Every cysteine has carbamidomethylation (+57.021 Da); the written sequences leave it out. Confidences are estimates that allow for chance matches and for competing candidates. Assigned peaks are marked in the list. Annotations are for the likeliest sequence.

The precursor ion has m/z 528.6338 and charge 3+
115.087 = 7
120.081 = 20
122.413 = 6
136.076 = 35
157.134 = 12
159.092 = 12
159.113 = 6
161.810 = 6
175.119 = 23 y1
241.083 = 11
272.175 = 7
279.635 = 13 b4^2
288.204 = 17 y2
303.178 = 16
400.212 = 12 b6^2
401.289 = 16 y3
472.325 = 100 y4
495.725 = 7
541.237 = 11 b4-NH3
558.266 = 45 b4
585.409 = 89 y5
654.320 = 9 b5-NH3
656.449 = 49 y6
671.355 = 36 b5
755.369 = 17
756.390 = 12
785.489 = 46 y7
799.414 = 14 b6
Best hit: (carb)-KRDDLQEAIALLR
Confidence: 0.50
Other possibilities: K(carb)RDDLQEAIALLR, probability 0.35
Protein: Cyclic di-GMP-binding protein PA4395 (PA4395, Q9HW11) | Protein positions: 132-144 | Species: Pseudomonas aeruginosa | Neutral mass: 1582.880 Da

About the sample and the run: Taxon: Pseudomonas aeruginosa BWHPSA046. The sample: strain: PAO1; material: total cell lysate; extract: streptavidin enrichment of desthiobiotin-clicked proteins. The peptides come from proteins digested with trypsin. Instrument: Q Exactive Plus. Fragments with a clear isotope pattern were recalculated as singly charged ions.